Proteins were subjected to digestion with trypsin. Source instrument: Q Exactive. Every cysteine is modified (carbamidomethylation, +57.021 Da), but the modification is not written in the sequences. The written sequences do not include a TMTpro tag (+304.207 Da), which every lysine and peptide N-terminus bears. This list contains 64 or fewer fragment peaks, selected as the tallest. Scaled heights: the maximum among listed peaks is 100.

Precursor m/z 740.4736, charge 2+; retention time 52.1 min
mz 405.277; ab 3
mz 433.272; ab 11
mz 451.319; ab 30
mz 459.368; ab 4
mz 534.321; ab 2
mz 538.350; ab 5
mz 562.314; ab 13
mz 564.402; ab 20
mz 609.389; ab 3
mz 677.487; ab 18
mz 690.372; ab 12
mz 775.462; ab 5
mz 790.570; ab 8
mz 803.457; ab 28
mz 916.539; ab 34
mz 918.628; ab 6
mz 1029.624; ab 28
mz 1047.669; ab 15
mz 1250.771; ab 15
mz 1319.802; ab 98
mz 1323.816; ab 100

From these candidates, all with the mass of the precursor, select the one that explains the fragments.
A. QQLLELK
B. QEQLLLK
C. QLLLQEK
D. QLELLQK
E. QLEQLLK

Answer: B

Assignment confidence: 99%
Explained peaks: a1 (405.277), b1 (433.272), y1 (451.319), a2 (534.321), b2 (562.314), y2 (564.402), y3 (677.487), b3 (690.372), a4 (775.462), y4 (790.570), b4 (803.457), b5 (916.539), y5 (918.628), b6 (1029.624), y6 (1047.669)